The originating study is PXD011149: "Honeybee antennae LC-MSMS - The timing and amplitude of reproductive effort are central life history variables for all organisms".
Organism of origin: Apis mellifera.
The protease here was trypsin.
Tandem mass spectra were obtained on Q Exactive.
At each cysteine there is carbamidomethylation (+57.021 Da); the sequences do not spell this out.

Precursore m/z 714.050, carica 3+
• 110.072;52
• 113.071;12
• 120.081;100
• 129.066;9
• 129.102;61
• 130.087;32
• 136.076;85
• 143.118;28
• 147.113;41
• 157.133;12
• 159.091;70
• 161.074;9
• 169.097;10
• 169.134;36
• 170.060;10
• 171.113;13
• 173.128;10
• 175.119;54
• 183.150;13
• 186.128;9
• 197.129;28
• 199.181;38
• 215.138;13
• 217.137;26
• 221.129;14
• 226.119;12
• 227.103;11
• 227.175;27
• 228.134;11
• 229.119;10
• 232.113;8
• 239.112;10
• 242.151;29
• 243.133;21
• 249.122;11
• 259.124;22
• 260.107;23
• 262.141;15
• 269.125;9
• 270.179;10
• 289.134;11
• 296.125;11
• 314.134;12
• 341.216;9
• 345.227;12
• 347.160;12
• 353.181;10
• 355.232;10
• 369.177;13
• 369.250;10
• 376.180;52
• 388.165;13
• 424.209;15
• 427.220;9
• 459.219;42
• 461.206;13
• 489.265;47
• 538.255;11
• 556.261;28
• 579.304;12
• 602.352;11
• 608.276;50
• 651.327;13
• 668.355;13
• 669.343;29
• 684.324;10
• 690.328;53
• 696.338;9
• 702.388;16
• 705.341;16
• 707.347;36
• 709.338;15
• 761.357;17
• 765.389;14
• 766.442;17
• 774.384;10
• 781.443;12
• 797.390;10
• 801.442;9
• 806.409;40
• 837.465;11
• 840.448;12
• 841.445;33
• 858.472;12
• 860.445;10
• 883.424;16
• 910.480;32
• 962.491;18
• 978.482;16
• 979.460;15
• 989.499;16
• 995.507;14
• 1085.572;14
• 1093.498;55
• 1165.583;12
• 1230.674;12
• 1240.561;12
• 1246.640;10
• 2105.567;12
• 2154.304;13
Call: ILQPSEIEIQMQQILNDK
Probability: 99%
Other contenders: none close
Chemical formula: C93H158N24O31S; Monoisotopic mass: 2139.1246 Da; Intensity explained: 28%; Bonds covered: 12 of 17; Residues the ladder does not order: P4-E6, I9-Q10
Fragment annotation:
129.102 y1-18
130.087 y1-17
147.113 y1
199.181 a2
227.175 b2
262.141 y2
296.125 int. PSE-18
314.134 int. PSE
341.216 int. ILN
355.232 b3
376.180 y3
388.165 int. QMQ
427.220 int. PSEI
489.265 y4
556.261 int. PSEIE
602.352 y5
651.327 b6-17
668.355 b6
669.343 int. PSEIEI
781.443 b7
840.448 y7-18
841.445 y7-17
858.472 y7
910.480 b8
989.499 y8
1230.674 y10